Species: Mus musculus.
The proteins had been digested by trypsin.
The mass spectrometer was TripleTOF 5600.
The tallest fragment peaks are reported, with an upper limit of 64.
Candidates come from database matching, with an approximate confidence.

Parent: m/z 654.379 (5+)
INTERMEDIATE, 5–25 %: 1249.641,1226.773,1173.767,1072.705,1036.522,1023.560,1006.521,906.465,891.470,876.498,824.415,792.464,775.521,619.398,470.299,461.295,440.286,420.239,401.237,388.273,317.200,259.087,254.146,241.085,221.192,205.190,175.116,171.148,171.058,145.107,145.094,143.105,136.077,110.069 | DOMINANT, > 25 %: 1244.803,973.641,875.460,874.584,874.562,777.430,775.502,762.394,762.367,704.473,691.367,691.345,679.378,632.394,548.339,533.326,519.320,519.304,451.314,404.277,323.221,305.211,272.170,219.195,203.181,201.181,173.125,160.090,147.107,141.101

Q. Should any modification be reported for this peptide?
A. Yep: an iTRAQ 8-plex tag on the N-terminus, an iTRAQ 8-plex tag on K8 and an iTRAQ 8-plex tag on K20.

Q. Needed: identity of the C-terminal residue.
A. Arginine, written R.

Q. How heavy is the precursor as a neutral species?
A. M = (m/z − 1.00728) × 5 = 3266.859 Da.

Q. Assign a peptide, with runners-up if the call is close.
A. [iTRAQ8plex]-VDGDALMK[iTRAQ8plex]DVEEIATVVVAK[iTRAQ8plex]PR
Confidence: 99%

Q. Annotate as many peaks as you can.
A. 175.116 (y_1), 272.170 (y_2), 305.211 (whole tag), 404.277 (b_1), 519.304 (b_2), 548.339 (a_3), 691.367 (b_4), 704.473 (y_3), 762.394 (b_5), 775.502 (y_4), 777.430 (b_9++), 874.584 (y_5), 875.460 (b_6), 891.470 (b_11++), 973.641 (y_6), 1006.521 (b_7), 1072.705 (y_7), 1173.767 (y_8), 1226.773 (y_9-H2O), 1244.803 (y_9)

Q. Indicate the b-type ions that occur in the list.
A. b1, b2, b4, b5, b6, b7, b9 and b11.

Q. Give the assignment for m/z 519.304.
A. m/z 519.304 is due to b_2, that is, the first 2 residues (VD), charge 1+.

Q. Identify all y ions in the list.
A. y1, y2, y3, y4, y5, y6, y7, y8 and y9.